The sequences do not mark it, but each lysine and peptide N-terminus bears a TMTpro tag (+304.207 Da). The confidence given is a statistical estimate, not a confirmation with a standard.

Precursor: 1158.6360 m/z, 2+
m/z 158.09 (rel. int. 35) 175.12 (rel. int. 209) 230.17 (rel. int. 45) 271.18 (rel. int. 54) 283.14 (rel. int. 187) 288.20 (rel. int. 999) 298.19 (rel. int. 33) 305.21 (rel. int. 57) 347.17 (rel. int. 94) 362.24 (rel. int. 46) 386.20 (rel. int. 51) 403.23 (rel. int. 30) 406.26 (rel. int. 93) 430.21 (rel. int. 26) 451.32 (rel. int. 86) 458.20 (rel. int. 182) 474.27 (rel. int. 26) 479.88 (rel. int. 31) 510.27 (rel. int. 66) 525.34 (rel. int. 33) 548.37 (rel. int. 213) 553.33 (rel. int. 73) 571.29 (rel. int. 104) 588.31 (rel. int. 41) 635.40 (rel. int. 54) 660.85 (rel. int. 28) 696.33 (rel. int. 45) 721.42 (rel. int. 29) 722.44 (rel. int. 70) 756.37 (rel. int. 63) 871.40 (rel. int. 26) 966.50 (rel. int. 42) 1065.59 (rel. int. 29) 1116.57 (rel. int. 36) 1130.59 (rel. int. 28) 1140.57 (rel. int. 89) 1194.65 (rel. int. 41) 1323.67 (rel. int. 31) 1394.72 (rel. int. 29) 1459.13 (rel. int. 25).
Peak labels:
y2: 548.37
b1: 406.26
y1: 451.32
b2: 553.33
y4: 722.44
whole tag: 305.21
y3: 635.40
b9: 1194.65
a2: 525.34
b10: 1323.67
b4: 721.42
b11: 1394.72
b8: 1065.59
Top candidate: TFPAGSSLEEASLSSPK [0.99]
Modified residues: only the fixed ones
Chemical formula: C90[13C]14H168N20[15N]4O34
Intensity explained: 24%
Protein match: HEAT repeat-containing protein 6 (Heatr6, Q6P1G0)
Position in protein: 632-648
Species: Mus musculus
Stretches of unproven order: P3-A4, G5-L8, S12-L13

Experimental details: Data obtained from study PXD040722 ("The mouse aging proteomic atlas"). Source organism: Mus musculus. Cleaved with trypsin. Acquisition was done on Orbitrap Fusion Lumos.